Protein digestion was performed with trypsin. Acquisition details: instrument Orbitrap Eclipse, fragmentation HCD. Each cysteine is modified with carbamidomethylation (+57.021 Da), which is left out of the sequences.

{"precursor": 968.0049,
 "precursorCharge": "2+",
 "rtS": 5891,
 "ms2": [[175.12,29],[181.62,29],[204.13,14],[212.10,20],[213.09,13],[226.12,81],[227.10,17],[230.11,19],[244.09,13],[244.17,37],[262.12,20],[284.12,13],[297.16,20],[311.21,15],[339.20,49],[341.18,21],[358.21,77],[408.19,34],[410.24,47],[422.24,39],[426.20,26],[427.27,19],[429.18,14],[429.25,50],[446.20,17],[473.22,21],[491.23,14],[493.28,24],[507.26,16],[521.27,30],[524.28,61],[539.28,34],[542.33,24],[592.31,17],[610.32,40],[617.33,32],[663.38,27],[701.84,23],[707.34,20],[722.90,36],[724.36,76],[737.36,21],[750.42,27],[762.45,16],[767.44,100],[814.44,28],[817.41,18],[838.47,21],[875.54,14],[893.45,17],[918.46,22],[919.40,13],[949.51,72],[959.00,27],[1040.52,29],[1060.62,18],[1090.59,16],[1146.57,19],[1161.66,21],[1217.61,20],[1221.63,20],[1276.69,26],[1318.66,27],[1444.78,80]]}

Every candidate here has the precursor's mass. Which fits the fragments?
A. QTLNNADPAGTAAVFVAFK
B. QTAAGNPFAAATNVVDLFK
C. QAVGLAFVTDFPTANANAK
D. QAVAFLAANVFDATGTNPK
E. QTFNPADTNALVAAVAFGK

E; QTFNPADTNALVAAVAFGK.

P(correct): 0.99
Identified fragments: 204.13: y2+ | 422.24: y4+ | 663.38: y7+ | 762.45: y8+ | 875.54: y9+ | 1060.62: y11+ | 1161.66: y12+ | 1276.69: y13+ | 1444.78: y15+ | 722.90: y15++ | 230.11: b2+ | 491.23: b4+ | 212.10: b2-H2O+ | 213.09: b2-NH3+ | 473.22: b4-H2O+ | 959.00: precursor-H2O++ | 284.12: internal PAD
Probable co-eluting peptide: GETHQGIGLFPSNFVTADLTAEPEMIK, 3+, precursor 968.15. Ions: 617.33: y5+ | 817.41: y7+ | 893.45: b9+ | 918.46: y8+ | 1040.52: b10+ | 1146.57: y10+ | 1217.61: y11+ | 1318.66: y12+